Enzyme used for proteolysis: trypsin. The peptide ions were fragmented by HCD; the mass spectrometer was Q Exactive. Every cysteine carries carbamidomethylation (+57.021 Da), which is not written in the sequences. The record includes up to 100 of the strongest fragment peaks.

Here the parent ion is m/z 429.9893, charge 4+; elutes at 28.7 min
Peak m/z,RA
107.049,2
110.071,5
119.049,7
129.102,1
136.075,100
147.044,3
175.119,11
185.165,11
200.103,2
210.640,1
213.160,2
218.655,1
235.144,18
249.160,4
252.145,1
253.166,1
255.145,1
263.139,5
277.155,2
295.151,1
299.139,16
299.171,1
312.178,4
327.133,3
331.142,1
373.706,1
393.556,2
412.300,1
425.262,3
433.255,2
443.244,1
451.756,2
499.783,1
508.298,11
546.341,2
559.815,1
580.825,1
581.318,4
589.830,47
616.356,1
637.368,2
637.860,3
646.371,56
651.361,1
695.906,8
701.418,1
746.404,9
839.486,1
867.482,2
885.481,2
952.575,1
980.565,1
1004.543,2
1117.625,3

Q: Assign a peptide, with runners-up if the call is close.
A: YYVLYIRPSHIHR - secure

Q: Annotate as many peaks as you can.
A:
* 110.071 = immonium H
* 136.075 = immonium Y
* 175.119 = y1
* 185.165 = int(VL-CO)
* 213.160 = int(VL)
* 235.144 = int(YV-CO)
* 249.160 = int(LY-CO)
* 263.139 = int(YV)
* 277.155 = int(LY)
* 295.151 = y2-NH3
* 299.139 = a2
* 312.178 = y2
* 327.133 = b2
* 373.706 = y6++
* 393.556 = y9+++
* 425.262 = y3
* 433.255 = int(YIR)
* 443.244 = y7-NH3++
* 451.756 = y7++
* 499.783 = y8-NH3++
* 508.298 = y8++
* 546.341 = int(LYIR)
* 580.825 = y9-H2O++
* 581.318 = y9-NH3++
* 589.830 = y9++
* 637.368 = y10-H2O++
* 637.860 = y10-NH3++
* 646.371 = y10++
* 695.906 = y11++
* 746.404 = y6
* 885.481 = y7-NH3